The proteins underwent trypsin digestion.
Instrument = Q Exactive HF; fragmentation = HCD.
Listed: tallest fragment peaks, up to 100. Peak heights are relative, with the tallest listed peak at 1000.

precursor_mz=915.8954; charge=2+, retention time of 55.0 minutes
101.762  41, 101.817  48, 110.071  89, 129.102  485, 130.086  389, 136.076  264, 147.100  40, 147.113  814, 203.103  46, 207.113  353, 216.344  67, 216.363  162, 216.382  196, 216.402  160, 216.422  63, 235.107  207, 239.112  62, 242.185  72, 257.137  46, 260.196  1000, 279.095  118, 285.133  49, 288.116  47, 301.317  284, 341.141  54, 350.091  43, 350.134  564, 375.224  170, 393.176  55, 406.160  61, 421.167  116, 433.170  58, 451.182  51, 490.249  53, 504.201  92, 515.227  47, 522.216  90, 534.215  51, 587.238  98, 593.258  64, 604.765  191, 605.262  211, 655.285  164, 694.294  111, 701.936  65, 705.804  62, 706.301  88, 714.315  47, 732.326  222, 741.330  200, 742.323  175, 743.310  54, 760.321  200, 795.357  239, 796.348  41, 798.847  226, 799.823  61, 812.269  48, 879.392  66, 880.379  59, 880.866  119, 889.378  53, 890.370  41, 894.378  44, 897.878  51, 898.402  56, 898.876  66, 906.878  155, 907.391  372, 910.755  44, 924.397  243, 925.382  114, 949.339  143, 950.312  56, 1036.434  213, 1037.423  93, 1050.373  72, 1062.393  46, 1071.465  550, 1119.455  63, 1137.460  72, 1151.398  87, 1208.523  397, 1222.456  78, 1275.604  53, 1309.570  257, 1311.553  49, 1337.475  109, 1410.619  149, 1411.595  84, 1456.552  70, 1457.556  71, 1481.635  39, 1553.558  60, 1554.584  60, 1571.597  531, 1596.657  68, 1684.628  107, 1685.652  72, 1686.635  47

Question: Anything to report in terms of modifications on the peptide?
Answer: No, none.

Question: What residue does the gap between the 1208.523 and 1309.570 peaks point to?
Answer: The separation is 101.047, consistent with threonine (T) at residue mass 101.048.

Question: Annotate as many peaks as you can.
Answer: y1 147.113, y2 260.196, y3 375.224, y4 490.249, y5 593.258, y7 795.357, y8 924.397, y9 1071.465, y10 1208.523, y10++ 604.765, y11 1309.570, y11++ 655.285, y12 1410.619, y12++ 705.804, y13 1481.635, y13++ 741.330, y14++ 798.847, y15++ 880.379, b2 235.107, b3 350.134, b4 421.167, b5 522.216, b7 760.321, b8 907.391, b9 1036.434, b13 1456.552, b14 1571.597, y1-H2O 129.102, y1-NH3 130.086, y2-H2O 242.185, y13-H2O++ 732.326, b5-H2O 504.201, b6-H2O 605.262, b7-H2O 742.323, b8-H2O 889.378, a2 207.113, a4 393.176, a8 879.392, parent-H2O++ 906.878, TT internal 203.103, TH internal 239.112, HF-CO internal 257.137, YD internal 279.095, HF internal 285.133, DAT internal 288.116, YDAT internal 451.182, THFE internal 515.227, Imm-H 110.071, Imm-Y 136.076, y12++ isotope 706.301, b13 isotope 1457.556

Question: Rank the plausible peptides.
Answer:
#1 AYDATTHFETTCDDIK | 99%

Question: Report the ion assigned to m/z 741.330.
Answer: m/z 741.330 = y13++; the last 13 residues (ATTHFETTCDDIK), charge 2+.